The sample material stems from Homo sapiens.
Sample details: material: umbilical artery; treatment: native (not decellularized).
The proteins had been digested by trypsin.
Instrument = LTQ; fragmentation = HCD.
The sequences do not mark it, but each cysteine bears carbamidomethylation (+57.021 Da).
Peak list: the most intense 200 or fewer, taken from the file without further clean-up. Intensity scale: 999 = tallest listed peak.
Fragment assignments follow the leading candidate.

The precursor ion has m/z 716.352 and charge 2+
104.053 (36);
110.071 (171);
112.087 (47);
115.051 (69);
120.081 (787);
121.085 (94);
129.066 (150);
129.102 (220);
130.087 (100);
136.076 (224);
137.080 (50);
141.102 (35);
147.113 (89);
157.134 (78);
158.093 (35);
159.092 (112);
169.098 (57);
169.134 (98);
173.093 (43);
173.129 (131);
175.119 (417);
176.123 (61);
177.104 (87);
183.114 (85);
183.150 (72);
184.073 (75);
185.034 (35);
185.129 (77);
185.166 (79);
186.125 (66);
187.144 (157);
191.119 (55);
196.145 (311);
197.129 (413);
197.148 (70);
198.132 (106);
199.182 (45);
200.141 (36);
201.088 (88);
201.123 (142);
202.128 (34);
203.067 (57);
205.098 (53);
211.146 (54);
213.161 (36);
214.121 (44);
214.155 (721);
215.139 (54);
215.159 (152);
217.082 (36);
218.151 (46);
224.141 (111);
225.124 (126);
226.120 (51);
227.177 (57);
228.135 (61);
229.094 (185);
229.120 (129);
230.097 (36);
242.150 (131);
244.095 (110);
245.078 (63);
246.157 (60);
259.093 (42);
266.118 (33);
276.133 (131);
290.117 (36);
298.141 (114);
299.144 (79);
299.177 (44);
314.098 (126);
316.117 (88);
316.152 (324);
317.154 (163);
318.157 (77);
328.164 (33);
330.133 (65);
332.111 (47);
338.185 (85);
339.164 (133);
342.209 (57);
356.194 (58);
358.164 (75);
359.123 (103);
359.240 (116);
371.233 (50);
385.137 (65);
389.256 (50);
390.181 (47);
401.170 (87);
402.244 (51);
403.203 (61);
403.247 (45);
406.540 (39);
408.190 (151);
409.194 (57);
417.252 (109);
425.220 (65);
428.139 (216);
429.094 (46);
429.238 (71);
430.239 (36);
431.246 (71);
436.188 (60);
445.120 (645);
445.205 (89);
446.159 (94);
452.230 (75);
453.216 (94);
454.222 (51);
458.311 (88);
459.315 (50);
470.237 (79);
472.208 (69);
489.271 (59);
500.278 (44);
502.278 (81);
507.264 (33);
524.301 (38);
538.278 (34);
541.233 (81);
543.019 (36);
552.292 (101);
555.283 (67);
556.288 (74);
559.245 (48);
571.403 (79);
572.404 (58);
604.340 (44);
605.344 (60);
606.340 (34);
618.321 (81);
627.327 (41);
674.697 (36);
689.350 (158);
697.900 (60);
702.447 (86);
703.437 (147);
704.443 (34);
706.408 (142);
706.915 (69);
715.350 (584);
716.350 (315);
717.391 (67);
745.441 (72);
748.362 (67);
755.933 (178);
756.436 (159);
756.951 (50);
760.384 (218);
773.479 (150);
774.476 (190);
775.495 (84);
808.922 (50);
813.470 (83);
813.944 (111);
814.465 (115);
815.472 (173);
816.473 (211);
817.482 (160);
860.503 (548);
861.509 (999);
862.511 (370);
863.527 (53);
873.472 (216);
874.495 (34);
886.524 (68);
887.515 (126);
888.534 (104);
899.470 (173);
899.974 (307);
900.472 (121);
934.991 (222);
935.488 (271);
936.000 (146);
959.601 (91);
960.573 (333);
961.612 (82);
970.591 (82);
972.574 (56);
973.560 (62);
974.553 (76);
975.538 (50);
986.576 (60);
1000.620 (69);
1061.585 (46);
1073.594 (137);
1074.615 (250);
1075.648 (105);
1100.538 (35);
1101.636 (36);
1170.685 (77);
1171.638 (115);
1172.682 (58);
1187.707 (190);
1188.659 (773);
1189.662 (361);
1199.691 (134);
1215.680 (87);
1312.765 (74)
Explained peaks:
147.11 → y1 +K
218.15 → y2 +A
489.27 → y5 +EAA
618.32 → y6 +E
689.35 → y7 +A
760.38 → y8 +A
873.47 → y9 +L
1073.59 → y11 +SL
115.05 → b1 +[+43.0058]-A
244.10 → b2 +E
359.12 → b3 +D
446.16 → b4 +S
559.25 → b5 +L
129.10 → y1-H2O
130.09 → y1-NH3
200.14 → y2-H2O
201.12 → y2-NH3
428.14 → b4-H2O
541.23 → b5-H2O
202.13 → y2-NH3 isotope
Rank 1: [+43.0058]-AEDSLLAAEEAAAK, probability 35%
Neutral mass: 1430.689 Da